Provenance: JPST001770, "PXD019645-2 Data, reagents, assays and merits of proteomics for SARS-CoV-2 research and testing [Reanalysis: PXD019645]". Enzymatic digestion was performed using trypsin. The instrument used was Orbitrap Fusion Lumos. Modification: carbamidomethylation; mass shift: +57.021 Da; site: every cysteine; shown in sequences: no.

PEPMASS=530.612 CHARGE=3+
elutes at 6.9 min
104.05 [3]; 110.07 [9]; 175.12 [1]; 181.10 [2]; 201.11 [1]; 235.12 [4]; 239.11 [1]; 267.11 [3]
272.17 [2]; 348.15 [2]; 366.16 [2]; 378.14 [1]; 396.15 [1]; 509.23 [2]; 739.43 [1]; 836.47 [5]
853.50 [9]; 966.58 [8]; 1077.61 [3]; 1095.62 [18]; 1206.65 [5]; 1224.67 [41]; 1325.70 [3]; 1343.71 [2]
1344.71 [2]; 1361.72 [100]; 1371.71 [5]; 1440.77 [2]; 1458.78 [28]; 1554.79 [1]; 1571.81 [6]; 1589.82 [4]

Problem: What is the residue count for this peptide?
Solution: 13 residues long.

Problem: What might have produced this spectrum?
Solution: MPHEELPSLQRPR
Conf.: 99%

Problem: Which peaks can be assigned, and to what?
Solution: y11 1361.72 | y10 1224.67 | y12 1458.78 | y9 1095.62 | y7 853.50 | immonium H 110.07 | y8 966.58 | y7-NH3 836.47 | y10-H2O 1206.65 | internal PH 235.12 | prec 1589.82 | internal HE 267.11 | y9-H2O 1077.61 | immonium M 104.05 | y11-NH3 1344.71 | internal HEEL 509.23 | y11-H2O 1343.71 | y12-H2O 1440.77 | y2 272.17 | b3-H2O 348.15 | b3 366.16 | internal HE-CO 239.11 | internal HEE 396.15 | internal HEE-H2O 378.14 | a2 201.11 | y1 175.12

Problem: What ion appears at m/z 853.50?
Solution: Peak at m/z 853.50, assigned y7: the last 7 residues (PSLQRPR), charge 1+.